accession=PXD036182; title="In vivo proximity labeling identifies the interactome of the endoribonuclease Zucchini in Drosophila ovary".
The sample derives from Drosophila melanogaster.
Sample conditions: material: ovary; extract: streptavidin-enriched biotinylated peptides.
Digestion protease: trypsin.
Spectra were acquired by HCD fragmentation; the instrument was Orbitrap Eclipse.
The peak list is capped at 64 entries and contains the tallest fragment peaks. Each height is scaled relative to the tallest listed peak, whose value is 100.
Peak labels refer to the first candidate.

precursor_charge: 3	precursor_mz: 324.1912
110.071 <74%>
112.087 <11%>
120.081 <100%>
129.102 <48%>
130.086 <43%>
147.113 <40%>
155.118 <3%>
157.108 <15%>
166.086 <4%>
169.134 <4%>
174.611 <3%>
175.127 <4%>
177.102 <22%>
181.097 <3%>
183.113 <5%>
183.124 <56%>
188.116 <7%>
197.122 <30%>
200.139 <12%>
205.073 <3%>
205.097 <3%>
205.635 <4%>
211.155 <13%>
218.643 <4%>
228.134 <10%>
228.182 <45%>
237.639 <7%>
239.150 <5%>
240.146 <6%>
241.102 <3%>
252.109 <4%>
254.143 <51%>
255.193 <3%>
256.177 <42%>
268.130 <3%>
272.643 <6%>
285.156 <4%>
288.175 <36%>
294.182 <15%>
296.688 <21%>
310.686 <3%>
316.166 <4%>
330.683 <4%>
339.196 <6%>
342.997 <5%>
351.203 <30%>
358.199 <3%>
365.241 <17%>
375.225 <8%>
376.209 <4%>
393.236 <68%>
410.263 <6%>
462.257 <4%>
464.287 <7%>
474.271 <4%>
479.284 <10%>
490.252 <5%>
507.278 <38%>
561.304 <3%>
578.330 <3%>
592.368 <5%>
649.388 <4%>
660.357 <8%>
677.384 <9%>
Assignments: immonium H (110.071) | immonium R-NH3 (112.087) | b2-NH3++ (120.081) | y1-H2O (129.102) | y1-NH3 (130.086) | y1 (147.113) | int. GF-CO (177.102) | b3-H2O++ (188.116) | b3++ (197.122) | int. NI-CO (200.139) | int. GF (205.097) | int. NI (228.134) | a2 (228.182) | b2-NH3 (239.150) | int. HN (252.109) | b4++ (254.143) | b2 (256.177) | int. NIG (285.156) | y2 (294.182) | b5++ (310.686) | b6-NH3++ (330.683) | b6++ (339.196) | y3 (351.203) | y6++ (358.199) | a3 (365.241) | b3-H2O (375.225) | b3-NH3 (376.209) | b3 (393.236) | y4 (464.287) | a4 (479.284) | b4-NH3 (490.252) | b4 (507.278) | y5-NH3 (561.304) | y5 (578.330) | a6 (649.388) | b6-NH3 (660.357) | b6 (677.384)
First choice: RVHNIGFK [99%]
Chemical formula: C44H71N15O10
Theoretical neutral mass: 969.5508 Da
Precursor error: +1.0 ppm
Explained intensity: 77%
Bonds covered: 6 of 7
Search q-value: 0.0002
Source protein: Large ribosomal subunit protein eL31 (RpL31, Q9V597)
Protein positions: 29-36
Species: Drosophila melanogaster
Order not fixed by the main ion series: R1-V2